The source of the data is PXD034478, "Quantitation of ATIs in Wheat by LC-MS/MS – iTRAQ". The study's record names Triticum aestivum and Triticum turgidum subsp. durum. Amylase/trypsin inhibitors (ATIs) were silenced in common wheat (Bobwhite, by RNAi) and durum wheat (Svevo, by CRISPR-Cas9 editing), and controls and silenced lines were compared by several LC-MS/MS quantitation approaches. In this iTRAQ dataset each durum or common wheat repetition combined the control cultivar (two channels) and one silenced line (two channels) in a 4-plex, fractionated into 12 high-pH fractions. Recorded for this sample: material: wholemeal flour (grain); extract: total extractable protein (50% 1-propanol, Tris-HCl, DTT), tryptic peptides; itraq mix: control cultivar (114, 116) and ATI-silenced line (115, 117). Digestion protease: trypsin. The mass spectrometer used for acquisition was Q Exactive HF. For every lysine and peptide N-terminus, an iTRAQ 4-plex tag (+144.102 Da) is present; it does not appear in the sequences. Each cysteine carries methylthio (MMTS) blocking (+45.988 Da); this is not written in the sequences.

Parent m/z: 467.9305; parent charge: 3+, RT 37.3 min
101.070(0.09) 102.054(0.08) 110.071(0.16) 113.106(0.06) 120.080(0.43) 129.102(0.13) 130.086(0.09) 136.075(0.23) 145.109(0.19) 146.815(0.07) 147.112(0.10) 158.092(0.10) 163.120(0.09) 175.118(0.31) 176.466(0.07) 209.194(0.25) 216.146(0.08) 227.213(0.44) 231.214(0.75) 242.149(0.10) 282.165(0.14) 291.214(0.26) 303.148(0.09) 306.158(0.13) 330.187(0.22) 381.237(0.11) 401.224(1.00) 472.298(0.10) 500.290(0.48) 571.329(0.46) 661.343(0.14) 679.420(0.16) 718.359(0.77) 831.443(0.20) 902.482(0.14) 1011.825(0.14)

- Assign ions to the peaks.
  101.070 = imm(Q) | 145.109 = intact tag | 158.092 = y1-NH3 | 175.118 = y1 | 216.146 = b1 | 242.149 = int. QL | 306.158 = y2 | 330.187 = b2 | 401.224 = b3 | 472.298 = a4 | 500.290 = b4 | 571.329 = b5 | 661.343 = y5 | 718.359 = y6 | 831.443 = y7 | 902.482 = y8

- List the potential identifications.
  ANAVALGNQLMR
How sure: very high